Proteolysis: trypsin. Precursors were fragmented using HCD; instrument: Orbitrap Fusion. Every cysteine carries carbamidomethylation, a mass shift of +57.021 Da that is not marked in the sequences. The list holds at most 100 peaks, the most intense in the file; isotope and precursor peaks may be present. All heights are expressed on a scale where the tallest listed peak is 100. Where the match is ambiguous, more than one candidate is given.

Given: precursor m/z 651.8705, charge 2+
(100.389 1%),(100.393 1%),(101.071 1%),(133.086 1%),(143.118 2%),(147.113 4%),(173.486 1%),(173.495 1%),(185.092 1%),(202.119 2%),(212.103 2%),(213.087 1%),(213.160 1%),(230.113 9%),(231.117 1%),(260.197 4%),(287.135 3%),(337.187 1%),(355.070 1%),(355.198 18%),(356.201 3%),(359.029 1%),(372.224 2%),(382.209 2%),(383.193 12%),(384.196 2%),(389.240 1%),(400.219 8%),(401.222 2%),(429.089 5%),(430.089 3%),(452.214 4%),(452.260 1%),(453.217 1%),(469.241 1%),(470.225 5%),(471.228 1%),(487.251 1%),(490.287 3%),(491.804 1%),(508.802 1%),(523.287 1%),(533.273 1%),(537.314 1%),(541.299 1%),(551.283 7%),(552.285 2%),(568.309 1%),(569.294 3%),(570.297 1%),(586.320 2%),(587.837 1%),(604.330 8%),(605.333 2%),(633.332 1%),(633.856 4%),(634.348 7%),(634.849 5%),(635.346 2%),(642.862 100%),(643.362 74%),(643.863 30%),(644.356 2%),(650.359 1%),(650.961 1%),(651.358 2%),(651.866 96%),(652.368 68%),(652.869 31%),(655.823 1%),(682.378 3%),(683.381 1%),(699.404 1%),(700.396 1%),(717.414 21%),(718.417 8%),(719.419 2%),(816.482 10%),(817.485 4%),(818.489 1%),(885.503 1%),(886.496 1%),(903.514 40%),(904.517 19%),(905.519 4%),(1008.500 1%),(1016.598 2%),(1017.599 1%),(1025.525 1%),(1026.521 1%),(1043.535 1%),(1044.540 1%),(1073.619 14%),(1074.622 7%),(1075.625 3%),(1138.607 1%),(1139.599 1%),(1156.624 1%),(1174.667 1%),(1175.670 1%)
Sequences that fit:
1. QTGISVLNTEIK	confident
Elemental formula: C56H99N15O20
Error: +5.7 ppm
Neutral mass: 1301.726 Da
Fragment ions:
101.071: a1
147.113: y1
202.119: a2
212.103: b2-H2O
213.087: b2-NH3
213.160: int. VL
230.113: b2
231.117: b2 isotope
260.197: y2
287.135: b3
372.224: a4
382.209: b4-H2O
383.193: b4-NH3
384.196: b4-NH3 isotope
389.240: y3
400.219: b4
401.222: b4 isotope
452.260: y8 2+
469.241: b5-H2O
470.225: b5-NH3
471.228: b5-NH3 isotope
487.251: b5
490.287: y4
508.802: y9 2+
537.314: y10 2+
568.309: b6-H2O
569.294: b6-NH3
570.297: b6-NH3 isotope
586.320: b6
587.837: y11 2+
604.330: y5
605.333: y5 isotope
642.862: precursor-H2O 2+
643.362: precursor-H2O 2+ isotope
643.863: precursor-H2O 2+ 2nd isotope
651.866: precursor 2+
652.368: precursor 2+ isotope
652.869: precursor 2+ 2nd isotope
682.378: b7-NH3
683.381: b7-NH3 isotope
699.404: b7
717.414: y6
718.417: y6 isotope
719.419: y6 2nd isotope
816.482: y7
817.485: y7 isotope
818.489: y7 2nd isotope
885.503: y8-H2O
903.514: y8
904.517: y8 isotope
905.519: y8 2nd isotope
1016.598: y9
1017.599: y9 isotope
1025.525: b10-H2O
1026.521: b10-H2O isotope
1043.535: b10
1044.540: b10 isotope
1073.619: y10
1074.622: y10 isotope
1075.625: y10 2nd isotope
1138.607: b11-H2O
1139.599: b11-NH3
1156.624: b11
1174.667: y11
1175.670: y11 isotope